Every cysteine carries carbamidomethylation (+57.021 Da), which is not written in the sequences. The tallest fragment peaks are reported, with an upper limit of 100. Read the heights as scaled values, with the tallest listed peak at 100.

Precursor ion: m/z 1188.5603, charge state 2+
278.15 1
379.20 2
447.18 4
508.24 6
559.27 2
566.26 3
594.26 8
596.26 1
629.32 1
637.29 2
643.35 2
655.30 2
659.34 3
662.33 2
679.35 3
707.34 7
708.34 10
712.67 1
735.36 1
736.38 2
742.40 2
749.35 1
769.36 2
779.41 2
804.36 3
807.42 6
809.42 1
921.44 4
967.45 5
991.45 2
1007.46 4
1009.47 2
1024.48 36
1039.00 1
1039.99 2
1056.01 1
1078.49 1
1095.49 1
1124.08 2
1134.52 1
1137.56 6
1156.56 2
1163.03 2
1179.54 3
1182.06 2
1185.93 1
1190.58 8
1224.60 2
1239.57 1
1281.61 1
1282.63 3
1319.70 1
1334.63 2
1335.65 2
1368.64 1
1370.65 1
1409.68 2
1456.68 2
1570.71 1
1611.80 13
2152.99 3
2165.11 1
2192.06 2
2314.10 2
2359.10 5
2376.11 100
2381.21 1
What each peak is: y2 (278.15) | y3 (379.20) | y4 (508.24) | y5 (655.30) | y6 (769.36) | y8 (967.45) | y9 (1024.48) | y10 (1137.56) | y11 (1224.60) | y12 (1281.61) | y13 (1368.64) | y15 (1570.71) | y19++ (1039.00) | b4 (447.18) | b5 (594.26) | b6 (707.34) | b8 (921.44) | b10 (1095.49) | b12 (1239.57) | b14 (1409.68) | y5-H2O (637.29) | y9-NH3 (1007.46) | b6-CH4SO (643.35) | b11-H2O (1134.52) | b13-H2O (1334.63) | a5 (566.26) | a6 (679.35) | precursor-CH4SO++ (1156.56) | precursor-H2O++ (1179.54) | precursor (2376.11)
Top candidate: ADIM(ox)FLVDSSGSIGPTNFETMK, probability 99%
Mods: oxidation on M4
Elemental formula: C103H162N24O36S2
Mass error: +1.5 ppm
Share of listed intensity explained: 69%
Backbone bonds with an ion: 17 of 21
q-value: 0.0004
Residues the ladder does not order: A1-I3, P15-T16, M21-K22

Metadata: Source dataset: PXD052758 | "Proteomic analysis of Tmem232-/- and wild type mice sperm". The sample derives from Mus musculus. Protease: trypsin. MS instrument: timsTOF Pro. Fragment m/z values are singly charged equivalents where a charge could be assigned, and as recorded otherwise.